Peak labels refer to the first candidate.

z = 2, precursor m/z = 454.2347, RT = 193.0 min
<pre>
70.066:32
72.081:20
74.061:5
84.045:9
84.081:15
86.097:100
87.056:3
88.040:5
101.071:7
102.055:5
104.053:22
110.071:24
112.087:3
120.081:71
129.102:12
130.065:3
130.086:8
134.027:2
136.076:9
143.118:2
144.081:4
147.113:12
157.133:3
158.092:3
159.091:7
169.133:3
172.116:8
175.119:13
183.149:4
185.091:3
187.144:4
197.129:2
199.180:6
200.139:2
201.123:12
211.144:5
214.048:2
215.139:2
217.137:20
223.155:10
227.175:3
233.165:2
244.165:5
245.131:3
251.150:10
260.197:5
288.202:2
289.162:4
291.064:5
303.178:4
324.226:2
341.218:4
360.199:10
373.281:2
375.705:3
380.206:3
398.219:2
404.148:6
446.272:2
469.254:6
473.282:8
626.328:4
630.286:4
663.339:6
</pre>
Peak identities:
147.113,y1
260.197,y2
373.281,y3
663.339,y5
245.131,b2
129.102,y1-18
130.086,y1-17
217.137,a2
404.148,internal-LC[+58.0055]E
84.045,immonium E-18
84.081,immonium K-17
86.097,immonium L/I
102.055,immonium E
104.053,immonium M
Peptide candidates:
1. MLC[+58.0055]EILK (confidence 0.95)
Modified residues: carboxymethylation on C3
Intensity explained: 39%
Bonds covered: 4 of 6

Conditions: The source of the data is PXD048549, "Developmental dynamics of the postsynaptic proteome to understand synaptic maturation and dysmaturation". Species listed for the study: Callithrix jacchus and Mus musculus. Conditions of this sample: health: normal; time: adult; extract: postsynaptic density fraction. The digest was prepared with trypsin. Instrument = Q Exactive HF-X; fragmentation = HCD.